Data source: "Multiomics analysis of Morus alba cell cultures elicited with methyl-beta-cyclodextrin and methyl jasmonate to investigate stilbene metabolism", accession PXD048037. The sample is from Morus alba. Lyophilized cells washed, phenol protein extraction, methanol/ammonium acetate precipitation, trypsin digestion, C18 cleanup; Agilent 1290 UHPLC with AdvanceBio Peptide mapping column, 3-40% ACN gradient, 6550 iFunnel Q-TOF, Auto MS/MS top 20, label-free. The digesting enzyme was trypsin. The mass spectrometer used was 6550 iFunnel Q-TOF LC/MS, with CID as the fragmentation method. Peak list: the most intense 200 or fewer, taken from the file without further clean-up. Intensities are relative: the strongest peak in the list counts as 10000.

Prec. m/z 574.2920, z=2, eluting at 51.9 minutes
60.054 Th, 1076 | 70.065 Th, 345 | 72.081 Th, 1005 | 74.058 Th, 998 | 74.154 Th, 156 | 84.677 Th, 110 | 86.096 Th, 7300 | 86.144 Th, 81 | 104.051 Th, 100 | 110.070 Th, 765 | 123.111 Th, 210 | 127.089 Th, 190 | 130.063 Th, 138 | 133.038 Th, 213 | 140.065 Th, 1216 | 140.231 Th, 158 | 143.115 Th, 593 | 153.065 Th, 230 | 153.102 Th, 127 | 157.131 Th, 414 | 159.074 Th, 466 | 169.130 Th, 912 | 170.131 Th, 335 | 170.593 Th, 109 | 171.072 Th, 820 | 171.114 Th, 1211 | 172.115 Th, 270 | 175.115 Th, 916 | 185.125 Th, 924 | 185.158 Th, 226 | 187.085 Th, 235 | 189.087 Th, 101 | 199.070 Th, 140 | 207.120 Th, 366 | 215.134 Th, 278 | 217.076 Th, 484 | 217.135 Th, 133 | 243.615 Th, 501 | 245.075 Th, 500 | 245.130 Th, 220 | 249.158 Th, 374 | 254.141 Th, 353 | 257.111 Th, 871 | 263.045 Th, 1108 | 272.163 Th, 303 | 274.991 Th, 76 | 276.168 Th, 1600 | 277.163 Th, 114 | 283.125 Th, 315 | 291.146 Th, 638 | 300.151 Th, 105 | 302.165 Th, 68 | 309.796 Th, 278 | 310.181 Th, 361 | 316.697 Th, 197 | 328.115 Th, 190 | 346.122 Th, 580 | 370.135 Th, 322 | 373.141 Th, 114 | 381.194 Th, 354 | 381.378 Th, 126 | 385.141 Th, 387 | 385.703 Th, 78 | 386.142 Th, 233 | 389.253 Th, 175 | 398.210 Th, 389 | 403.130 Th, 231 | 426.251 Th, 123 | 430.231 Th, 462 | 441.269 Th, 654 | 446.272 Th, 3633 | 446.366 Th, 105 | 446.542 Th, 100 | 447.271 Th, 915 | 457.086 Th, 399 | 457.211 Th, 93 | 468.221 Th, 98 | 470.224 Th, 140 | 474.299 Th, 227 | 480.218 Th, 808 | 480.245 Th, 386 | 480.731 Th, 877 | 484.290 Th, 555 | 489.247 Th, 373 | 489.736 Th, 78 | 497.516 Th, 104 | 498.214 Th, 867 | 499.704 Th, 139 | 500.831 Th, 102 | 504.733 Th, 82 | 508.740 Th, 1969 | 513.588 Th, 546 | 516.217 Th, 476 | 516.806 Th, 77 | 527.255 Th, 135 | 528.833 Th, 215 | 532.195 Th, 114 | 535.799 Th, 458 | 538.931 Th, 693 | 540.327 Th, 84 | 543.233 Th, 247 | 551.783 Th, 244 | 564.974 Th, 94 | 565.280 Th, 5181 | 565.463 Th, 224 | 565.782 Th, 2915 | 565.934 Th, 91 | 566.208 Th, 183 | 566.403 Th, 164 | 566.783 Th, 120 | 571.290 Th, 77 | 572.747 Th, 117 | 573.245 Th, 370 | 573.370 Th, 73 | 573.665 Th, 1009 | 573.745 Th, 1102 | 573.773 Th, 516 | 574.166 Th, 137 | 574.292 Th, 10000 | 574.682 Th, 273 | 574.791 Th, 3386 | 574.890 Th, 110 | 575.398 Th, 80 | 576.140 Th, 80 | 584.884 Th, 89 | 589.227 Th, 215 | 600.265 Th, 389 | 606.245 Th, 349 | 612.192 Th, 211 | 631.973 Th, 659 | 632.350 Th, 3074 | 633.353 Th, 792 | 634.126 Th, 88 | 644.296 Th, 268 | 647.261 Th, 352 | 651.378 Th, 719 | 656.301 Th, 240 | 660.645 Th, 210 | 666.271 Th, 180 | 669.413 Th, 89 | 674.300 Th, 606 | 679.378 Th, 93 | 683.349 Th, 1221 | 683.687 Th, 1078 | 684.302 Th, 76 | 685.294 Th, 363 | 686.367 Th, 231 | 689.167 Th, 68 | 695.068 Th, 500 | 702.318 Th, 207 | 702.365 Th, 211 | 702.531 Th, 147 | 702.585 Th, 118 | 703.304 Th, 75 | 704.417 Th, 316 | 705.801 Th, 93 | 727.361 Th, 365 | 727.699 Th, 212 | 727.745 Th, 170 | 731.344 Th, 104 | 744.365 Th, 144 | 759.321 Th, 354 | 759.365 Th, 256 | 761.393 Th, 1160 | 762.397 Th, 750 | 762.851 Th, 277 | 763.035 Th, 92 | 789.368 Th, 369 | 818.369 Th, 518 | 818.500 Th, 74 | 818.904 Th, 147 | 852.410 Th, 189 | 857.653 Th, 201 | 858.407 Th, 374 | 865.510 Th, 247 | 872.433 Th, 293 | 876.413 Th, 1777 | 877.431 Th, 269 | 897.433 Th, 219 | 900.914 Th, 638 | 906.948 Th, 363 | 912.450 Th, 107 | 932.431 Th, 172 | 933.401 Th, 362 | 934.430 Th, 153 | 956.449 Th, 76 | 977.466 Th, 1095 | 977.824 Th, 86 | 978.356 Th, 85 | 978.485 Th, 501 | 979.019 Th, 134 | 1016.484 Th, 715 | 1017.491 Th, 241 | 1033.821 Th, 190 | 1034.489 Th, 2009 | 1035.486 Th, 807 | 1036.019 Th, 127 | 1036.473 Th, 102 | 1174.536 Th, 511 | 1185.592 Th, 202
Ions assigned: y2+ +TR 276.168; y3+ +L 389.253; y4+ +G 446.272; y5+ +W 632.350; y6+ +E 761.393; y6++ 381.194; y7+ +D 876.413; y8+ +T 977.466; y8++ 489.247; y9+ +G 1034.489; b2+ +LG 171.114; b3+ +T 272.163; b6+ +DEW 702.318; b7+ +G 759.321; y6-NH3+ 744.365; y7-H2O+ 858.407; y8-NH3++ 480.731; y9-H2O+ 1016.484; y9-H2O++ 508.740; b2-H2O+ 153.102; b5-H2O+ 498.214; b6-H2O+ 684.302; a2+ 143.115; precursor-H2O++ 565.280; precursor++ 574.292; internal-DE 245.075; internal-TDE-H2O 328.115; internal-TDE 346.122; imm(L/I) 86.096; y4+ isotope 447.271; precursor-H2O++ isotope 565.782; precursor++ isotope 574.791; y5+ isotope 633.353; y6+ isotope 762.397; y9-H2O+ isotope 1017.491; y9+ isotope 1035.486
Likeliest peptide: LGTDEWGLTR
Match confidence: high
PTMs: none
Formula: C50H78N14O17
Theoretical neutral mass: 1146.5669 Da
From protein: Annexin (L484_022108, W9QYY2)
Protein positions: 257-266
Precursor neutral mass: 1146.569 Da